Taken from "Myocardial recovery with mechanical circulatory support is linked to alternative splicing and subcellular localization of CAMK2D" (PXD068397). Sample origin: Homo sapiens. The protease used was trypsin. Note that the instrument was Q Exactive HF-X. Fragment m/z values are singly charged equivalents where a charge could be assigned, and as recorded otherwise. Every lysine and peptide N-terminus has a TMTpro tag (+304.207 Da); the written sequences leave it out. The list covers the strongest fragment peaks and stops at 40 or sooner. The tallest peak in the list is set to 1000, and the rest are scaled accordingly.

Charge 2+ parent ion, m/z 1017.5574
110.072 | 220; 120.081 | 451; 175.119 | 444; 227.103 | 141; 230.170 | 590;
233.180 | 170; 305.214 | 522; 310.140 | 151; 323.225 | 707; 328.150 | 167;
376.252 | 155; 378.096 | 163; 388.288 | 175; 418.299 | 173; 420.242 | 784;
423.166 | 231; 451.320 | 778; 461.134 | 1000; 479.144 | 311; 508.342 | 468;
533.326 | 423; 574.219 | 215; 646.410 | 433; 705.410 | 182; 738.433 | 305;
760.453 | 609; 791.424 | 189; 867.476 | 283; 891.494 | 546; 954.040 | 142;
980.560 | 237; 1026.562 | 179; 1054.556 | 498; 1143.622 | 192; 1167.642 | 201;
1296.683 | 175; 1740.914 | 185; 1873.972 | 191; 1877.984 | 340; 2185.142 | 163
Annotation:
y1 +K: 451.320
y2 +G: 508.342
y4 +TE: 738.433
y5 +E: 867.476
y6 +I: 980.560
y7 +Y: 1143.622
b1 +D: 420.242
b2 +L: 533.326
b3 +L: 646.410
b4 +N: 760.453
b5 +M: 891.494
b6 +Y: 1054.556
b7 +I: 1167.642
b8 +E: 1296.683
a6: 1026.562
whole tag: 305.214
Peptide: DLLNMYIETEGK
How sure: 99%
PTMs: only the fixed ones; Elemental formula: C78[13C]14H150N16[15N]4O28S; Calculated monoisotopic mass: 2033.1000 Da; Intensity explained: 49%; Bonds covered: 10 of 11; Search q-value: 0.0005; Species: Homo sapiens